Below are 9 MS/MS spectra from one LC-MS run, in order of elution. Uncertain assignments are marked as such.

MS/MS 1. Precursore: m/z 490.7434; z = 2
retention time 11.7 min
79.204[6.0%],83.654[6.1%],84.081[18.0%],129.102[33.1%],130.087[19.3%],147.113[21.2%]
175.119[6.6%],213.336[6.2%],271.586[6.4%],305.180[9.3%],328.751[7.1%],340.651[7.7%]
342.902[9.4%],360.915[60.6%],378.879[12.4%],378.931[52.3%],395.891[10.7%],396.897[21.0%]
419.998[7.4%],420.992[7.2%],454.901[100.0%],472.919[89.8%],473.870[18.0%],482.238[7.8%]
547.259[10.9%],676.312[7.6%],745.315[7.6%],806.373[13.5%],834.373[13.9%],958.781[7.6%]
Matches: {"RFNEESAK": 0.90}
PTMs: none
Explained intensity: 27%
From protein: Thiol peroxidase (tpx, A0ABM5M002)
Neutral mass: 979.472 Da
Order not shown by the fragments: R1-E4, S6-A7
Annotated peaks:
84.081 → imm(K-NH3)
129.102 → y1-H2O
130.087 → y1-NH3
147.113 → y1
305.180 → y3
482.238 → parent-NH3²⁺
547.259 → b4
676.312 → b5
745.315 → b6-H2O
806.373 → y7-H2O
834.373 → b7

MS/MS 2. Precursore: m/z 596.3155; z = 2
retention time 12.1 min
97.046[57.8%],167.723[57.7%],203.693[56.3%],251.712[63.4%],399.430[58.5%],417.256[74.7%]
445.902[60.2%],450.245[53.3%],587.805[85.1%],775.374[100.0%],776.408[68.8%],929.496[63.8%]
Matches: {"TASRPFDKNR": 0.60}
Neutral mass: 1190.616 Da
Annotated peaks:
417.256 → y3
587.805 → parent-NH3²⁺
775.374 → b7
776.408 → y6

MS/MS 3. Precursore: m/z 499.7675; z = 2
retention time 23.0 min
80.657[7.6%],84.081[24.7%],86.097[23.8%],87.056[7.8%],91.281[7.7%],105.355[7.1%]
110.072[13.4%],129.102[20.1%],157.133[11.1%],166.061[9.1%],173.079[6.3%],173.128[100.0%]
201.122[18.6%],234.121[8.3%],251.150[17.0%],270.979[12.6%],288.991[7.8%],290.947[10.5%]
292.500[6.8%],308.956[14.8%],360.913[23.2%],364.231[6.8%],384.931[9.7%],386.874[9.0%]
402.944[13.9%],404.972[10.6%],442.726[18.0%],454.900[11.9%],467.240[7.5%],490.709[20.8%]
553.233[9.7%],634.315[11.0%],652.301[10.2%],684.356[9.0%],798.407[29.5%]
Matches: {"SINSDVHVK": 0.90}
PTMs: none
Explained intensity: 46%
From protein: Thiamine/molybdopterin biosynthesis ThiF/MoeB-like protein (BATR1942_03495, A0ABN3Z9S9)
Neutral mass: 997.520 Da
Order not shown by the fragments: S1-I2, S4-K9
Annotated peaks:
84.081 → imm(K-NH3)
86.097 → imm(L/I)
87.056 → imm(N)
110.072 → imm(H)
129.102 → y1-H2O
173.128 → a2
201.122 → b2
684.356 → y6
798.407 → y7

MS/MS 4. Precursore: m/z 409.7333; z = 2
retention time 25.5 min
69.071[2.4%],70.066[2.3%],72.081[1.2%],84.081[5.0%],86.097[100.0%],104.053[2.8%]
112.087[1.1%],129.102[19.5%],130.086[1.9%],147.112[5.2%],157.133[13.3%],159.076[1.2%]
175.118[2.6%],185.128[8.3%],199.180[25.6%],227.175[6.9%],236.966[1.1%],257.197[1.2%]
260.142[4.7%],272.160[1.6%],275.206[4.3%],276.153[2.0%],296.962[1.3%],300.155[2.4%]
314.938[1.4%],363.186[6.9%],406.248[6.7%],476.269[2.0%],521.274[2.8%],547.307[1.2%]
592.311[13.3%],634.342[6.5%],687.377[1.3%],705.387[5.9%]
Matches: {"IASAISEK": 0.99}
PTMs: none
Explained intensity: 66%
From protein: Phenylalanine--tRNA ligase alpha subunit (pheS, A0ABN3ZGE0)
Neutral mass: 817.452 Da
Order not shown by the fragments: I1-A2
Annotated peaks:
84.081 → imm(K-NH3)
86.097 → imm(L/I)
129.102 → y1-H2O
130.086 → y1-NH3
147.112 → y1
157.133 → a2
159.076 → int(AS)
185.128 → b2
272.160 → b3
276.153 → y2
363.186 → y3
476.269 → y4
547.307 → y5
634.342 → y6

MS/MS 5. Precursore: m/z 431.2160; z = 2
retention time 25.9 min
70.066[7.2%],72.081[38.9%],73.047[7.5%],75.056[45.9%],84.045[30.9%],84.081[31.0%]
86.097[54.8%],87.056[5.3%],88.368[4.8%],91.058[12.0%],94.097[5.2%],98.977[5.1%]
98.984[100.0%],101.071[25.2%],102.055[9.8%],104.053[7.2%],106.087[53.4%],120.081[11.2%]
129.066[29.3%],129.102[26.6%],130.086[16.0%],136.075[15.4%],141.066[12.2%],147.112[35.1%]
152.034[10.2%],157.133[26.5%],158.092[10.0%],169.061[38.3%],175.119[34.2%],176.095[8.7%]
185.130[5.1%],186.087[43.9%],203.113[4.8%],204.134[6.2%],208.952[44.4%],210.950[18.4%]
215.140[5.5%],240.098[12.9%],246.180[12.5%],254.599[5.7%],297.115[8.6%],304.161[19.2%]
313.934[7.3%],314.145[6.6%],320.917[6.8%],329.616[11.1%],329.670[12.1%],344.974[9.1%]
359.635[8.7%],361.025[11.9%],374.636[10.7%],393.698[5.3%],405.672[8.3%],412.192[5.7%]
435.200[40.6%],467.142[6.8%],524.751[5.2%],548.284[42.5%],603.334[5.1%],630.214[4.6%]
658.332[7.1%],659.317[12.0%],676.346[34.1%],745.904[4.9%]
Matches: {"GQQLMER": 0.99}
PTMs: none
Explained intensity: 38%
From protein: Enoyl-CoA hydratase (BATR1942_12030, A0ABM5LZS2)
Neutral mass: 860.417 Da
Order not shown by the fragments: G1-Q2
Annotated peaks:
84.045 → imm(E-H2O)
86.097 → imm(L/I)
101.071 → imm(Q)
102.055 → imm(E)
104.053 → imm(M)
158.092 → a2
169.061 → b2-NH3
175.119 → y1
186.087 → b2
297.115 → b3-NH3
304.161 → y2
314.145 → b3
329.670 → y5-H2O²⁺
393.698 → y6-H2O²⁺
435.200 → y3
548.284 → y4
658.332 → y5-H2O
659.317 → y5-NH3
676.346 → y5

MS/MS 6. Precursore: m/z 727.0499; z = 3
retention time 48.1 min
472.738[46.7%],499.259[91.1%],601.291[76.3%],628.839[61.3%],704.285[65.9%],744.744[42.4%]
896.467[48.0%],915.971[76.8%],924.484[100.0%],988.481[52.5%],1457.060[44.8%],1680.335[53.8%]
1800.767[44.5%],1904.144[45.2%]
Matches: {"LRNDPITNPGIMQKPNENK": 0.60}
Neutral mass: 2178.128 Da
Annotated peaks:
499.259 → b4
601.291 → y5
924.484 → b8
988.481 → y8

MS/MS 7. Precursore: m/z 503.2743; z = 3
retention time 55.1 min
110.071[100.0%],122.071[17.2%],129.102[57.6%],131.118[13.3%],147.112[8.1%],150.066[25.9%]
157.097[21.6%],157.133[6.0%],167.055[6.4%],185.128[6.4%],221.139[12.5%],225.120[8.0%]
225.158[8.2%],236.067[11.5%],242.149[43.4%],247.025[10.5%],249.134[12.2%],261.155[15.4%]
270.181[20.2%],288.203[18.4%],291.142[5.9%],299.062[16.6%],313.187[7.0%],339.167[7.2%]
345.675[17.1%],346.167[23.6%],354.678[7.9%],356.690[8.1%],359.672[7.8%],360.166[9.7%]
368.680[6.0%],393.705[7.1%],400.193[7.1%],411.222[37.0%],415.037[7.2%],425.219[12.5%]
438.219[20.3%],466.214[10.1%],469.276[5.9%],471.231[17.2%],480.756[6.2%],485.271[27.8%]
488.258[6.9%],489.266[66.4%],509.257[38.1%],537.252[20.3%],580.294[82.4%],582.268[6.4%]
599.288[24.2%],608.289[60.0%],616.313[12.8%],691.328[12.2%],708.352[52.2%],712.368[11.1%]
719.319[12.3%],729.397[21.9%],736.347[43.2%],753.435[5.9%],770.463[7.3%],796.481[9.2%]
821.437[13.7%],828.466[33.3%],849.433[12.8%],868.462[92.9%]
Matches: {"IAAVTAAKYDTDIR": 0.50}
Neutral mass: 1506.801 Da
Annotated peaks:
157.133 → a2
185.128 → b2
288.203 → y2

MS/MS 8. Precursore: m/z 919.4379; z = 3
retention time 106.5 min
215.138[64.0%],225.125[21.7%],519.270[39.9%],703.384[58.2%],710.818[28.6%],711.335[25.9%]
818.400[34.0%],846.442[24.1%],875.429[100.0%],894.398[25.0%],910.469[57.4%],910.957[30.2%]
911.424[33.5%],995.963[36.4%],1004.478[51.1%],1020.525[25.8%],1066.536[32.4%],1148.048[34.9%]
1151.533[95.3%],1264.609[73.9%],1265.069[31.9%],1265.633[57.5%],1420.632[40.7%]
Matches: {"ELGYEC[Carbamidomethyl]QVDNGKVIFEGDALAIC[Carbamidomethyl]R": 0.60}
Neutral mass: 2755.292 Da
Annotated peaks:
215.138 → a2
225.125 → b2-H2O
519.270 → y4
703.384 → y6
818.400 → y7
875.429 → y8
1004.478 → y9
1151.533 → y10
1264.609 → y11

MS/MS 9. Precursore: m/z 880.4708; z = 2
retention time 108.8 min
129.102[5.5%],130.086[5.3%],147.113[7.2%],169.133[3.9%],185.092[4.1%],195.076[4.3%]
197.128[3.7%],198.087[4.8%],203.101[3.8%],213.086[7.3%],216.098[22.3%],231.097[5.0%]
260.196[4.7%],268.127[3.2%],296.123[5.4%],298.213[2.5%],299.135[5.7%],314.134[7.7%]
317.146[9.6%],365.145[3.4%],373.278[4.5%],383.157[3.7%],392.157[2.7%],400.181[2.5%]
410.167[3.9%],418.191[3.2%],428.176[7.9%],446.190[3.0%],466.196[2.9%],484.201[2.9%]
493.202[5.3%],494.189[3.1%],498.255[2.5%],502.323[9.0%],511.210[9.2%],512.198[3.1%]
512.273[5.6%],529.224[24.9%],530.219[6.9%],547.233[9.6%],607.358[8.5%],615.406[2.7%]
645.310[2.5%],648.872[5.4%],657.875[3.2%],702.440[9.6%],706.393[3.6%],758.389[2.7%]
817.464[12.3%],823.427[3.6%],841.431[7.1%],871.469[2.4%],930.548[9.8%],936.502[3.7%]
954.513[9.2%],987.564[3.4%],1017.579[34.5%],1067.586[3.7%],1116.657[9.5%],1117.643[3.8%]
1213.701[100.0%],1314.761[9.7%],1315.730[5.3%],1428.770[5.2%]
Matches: {"ETTNTPVSLDSIELIK": 0.99}
PTMs: none
Explained intensity: 75%
From protein: Large ribosomal subunit protein bL25 (rplY, A0ABM5M3G2)
Neutral mass: 1758.927 Da
Order not shown by the fragments: E1-T2, T3-N4
Annotated peaks:
129.102 → y1-H2O
130.086 → y1-NH3
147.113 → y1
169.133 → int(PV-CO)
197.128 → int(PV)
198.087 → int(TN-H2O)
203.101 → a2
213.086 → b2-H2O
216.098 → int(TN)
231.097 → b2
260.196 → y2
299.135 → int(TTN-H2O)
314.134 → b3-H2O
317.146 → int(TTN)
373.278 → y3
418.191 → a4
428.176 → b4-H2O
446.190 → b4
502.323 → y4
512.273 → int(PVSLD)
529.224 → b5-H2O
547.233 → b5
607.358 → y11²⁺
615.406 → y5
648.872 → y12-H2O²⁺
657.875 → y12²⁺
702.440 → y6
706.393 → y13-NH3²⁺
817.464 → y7
871.469 → parent-H2O²⁺
930.548 → y8
1017.579 → y9
1116.657 → y10
1213.701 → y11
1314.761 → y12

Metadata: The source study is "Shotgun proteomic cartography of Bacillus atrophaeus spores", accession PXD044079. Source species: Bacillus atrophaeus ATCC 9372. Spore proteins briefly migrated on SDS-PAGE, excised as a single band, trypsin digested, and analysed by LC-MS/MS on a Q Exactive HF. Conditions of this sample: strain: ATCC 9372; material: spores; extract: SDS-PAGE single band, trypsin digest. Peptides were generated by digestion with trypsin. The data come from Q Exactive HF.